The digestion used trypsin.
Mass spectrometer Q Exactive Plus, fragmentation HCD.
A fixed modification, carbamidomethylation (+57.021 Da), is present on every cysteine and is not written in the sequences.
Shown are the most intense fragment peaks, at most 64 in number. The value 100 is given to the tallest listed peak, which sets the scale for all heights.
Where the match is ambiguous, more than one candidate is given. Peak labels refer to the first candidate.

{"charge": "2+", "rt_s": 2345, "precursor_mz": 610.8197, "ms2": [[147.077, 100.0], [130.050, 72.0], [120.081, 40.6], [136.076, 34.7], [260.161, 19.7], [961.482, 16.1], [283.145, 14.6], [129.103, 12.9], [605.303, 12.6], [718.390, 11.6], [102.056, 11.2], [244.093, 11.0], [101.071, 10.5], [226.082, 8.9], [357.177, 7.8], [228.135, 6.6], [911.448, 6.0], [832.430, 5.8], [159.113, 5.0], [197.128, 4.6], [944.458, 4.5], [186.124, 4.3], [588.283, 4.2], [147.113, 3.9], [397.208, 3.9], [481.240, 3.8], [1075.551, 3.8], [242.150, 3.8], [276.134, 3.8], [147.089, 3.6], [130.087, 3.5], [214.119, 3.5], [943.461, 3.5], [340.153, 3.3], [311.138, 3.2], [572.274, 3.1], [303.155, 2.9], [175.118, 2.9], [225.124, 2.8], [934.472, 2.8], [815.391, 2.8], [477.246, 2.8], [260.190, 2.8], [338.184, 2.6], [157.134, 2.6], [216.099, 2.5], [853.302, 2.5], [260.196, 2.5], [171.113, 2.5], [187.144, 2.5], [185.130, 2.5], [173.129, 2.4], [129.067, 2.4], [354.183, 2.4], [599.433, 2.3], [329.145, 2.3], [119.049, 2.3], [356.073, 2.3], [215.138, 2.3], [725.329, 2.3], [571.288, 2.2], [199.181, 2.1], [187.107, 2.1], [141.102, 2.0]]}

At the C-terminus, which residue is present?
Glutamine [Q].

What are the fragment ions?
ion	m/z
y1 +Q	147.077
y2 +L	260.161
b2 +KG	186.124
b5 +GSF	477.246
b6 +Q	605.303
b6²⁺	303.155
b7 +L	718.390
b8 +N	832.430
b9 +E	961.482
b9²⁺	481.240
y1-H2O	129.067
y1-NH3	130.050
y2-H2O	242.150
b6-NH3	588.283
b9-H2O	943.461
b9-NH3	944.458
NE-CO internal	216.099
NE-H2O internal	226.082
LN internal	228.135
NE internal	244.093
FQ internal	276.134
LNE internal	357.177
Imm-Q	101.071
Imm-E	102.056
Imm-F	120.081

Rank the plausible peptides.
KGGSFQLNELQ (0.99)

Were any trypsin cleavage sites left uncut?
Total missed: 1 (after K1).

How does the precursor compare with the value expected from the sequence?
Calculated m/z 610.8171 implies an error of +4.2 ppm.

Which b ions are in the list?
b2, b5, b6, b7, b8 and b9.

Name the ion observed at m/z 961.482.
Assignment for m/z 961.482: b9, i.e. the first 9 residues (KGGSFQLNE), charge 1+.